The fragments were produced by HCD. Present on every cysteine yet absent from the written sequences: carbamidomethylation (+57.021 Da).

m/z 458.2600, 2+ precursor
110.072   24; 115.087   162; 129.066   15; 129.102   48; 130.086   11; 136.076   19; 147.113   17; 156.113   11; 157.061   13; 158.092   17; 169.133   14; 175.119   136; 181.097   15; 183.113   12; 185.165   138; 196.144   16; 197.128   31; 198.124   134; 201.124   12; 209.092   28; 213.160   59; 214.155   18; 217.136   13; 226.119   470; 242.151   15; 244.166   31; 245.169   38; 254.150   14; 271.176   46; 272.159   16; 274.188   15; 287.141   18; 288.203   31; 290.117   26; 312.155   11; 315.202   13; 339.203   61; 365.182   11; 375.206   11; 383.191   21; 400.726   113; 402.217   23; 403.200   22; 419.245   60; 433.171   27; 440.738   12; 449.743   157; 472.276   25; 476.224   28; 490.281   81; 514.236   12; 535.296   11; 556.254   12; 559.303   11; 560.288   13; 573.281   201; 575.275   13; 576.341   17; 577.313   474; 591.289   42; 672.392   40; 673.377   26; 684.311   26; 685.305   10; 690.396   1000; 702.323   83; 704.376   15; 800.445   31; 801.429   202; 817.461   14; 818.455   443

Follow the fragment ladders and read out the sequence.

The precursor ion at m/z 458.2600 carries charge 2+, so its neutral mass is 914.505 Da.

In the y series, reading runs from the C-terminus and begins at water plus a proton (19.018):
y1 175.119: +156.101 = R
y2 288.203: +113.084 = L/I
y3 419.245: +131.042 = M
y4 490.281: +71.036 = A
y5 577.313: +87.032 = S
y6 690.396: +113.083 = L/I
y7 818.455: +128.059 = Q
From the final y ion to the whole peptide (MH+): 97.06 = P

b ladder, starting at 1.007 for a proton, read from the N-terminus:
b2 226.119: +225.112 = a gap that may be P + Q (this step gives no order)
b3 339.203: +113.084 = L/I

Peptide matched to the spectrum: PQLSAMIR, computed mass 914.501 Da. The masses do not tell L from I, so that choice is not read from the ladders.

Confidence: high
Assigned peaks: 158.092: y1-NH3, 175.119: y1, 183.113: LS-H2O internal, 198.124: a2, 201.124: LS internal, 209.092: b2-NH3, 214.155: QL-CO internal, 226.119: b2, 242.151: QL internal, 254.150: LSA-H2O internal, 271.176: y2-NH3, 272.159: LSA internal, 288.203: y2, 290.117: SAM internal, 339.203: b3, 400.726: y7-H2O^2, 402.217: y3-NH3, 403.200: LSAM internal, 419.245: y3, 449.743: parent-NH3^2, 490.281: y4, 559.303: y5-H2O, 560.288: y5-NH3, 577.313: y5, 672.392: y6-H2O, 673.377: y6-NH3, 690.396: y6, 800.445: y7-H2O, 801.429: y7-NH3, 818.455: y7